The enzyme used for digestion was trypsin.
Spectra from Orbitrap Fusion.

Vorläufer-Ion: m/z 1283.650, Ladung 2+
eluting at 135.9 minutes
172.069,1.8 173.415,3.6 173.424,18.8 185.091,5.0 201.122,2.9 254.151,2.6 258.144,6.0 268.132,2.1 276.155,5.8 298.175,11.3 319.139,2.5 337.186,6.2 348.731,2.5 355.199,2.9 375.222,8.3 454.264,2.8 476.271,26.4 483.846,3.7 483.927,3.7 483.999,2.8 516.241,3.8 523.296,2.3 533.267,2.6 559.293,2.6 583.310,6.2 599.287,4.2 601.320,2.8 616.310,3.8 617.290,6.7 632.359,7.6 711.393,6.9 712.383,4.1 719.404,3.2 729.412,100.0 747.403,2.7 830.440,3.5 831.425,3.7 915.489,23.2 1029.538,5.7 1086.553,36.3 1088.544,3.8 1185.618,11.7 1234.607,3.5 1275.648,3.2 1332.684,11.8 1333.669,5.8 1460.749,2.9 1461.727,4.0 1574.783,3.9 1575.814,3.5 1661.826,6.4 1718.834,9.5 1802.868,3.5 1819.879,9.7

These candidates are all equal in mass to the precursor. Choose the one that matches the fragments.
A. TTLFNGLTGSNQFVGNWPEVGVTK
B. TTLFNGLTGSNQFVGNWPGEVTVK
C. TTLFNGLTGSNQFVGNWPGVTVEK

C
The b and y ions that match come to 15 for A, 15 for B and 18 for C.

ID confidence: 0.99
Peak annotations: 185.091 -> b2-H2O | 201.122 -> internal VT | 254.151 -> internal PGV | 258.144 -> y2-H2O | 276.155 -> y2 | 298.175 -> b3-H2O | 319.139 -> internal FNG | 355.199 -> internal PGVT | 375.222 -> y3 | 454.264 -> internal PGVTV | 476.271 -> y4 | 559.293 -> b5-H2O | 583.310 -> internal PGVTVE | 616.310 -> b6-H2O | 617.290 -> b6-NH3 | 632.359 -> y6 | 711.393 -> y7-H2O | 712.383 -> y7-NH3 | 719.404 -> a7 | 729.412 -> y7 | 747.403 -> b7 | 830.440 -> b8-H2O | 831.425 -> y15 2+ | 915.489 -> y8 | 1029.538 -> y9 | 1086.553 -> y10 | 1088.544 -> b11-H2O | 1185.618 -> y11 | 1234.607 -> b12 | 1332.684 -> y12 | 1460.749 -> y13 | 1574.783 -> y14 | 1661.826 -> y15 | 1718.834 -> y16 | 1802.868 -> y17-NH3 | 1819.879 -> y17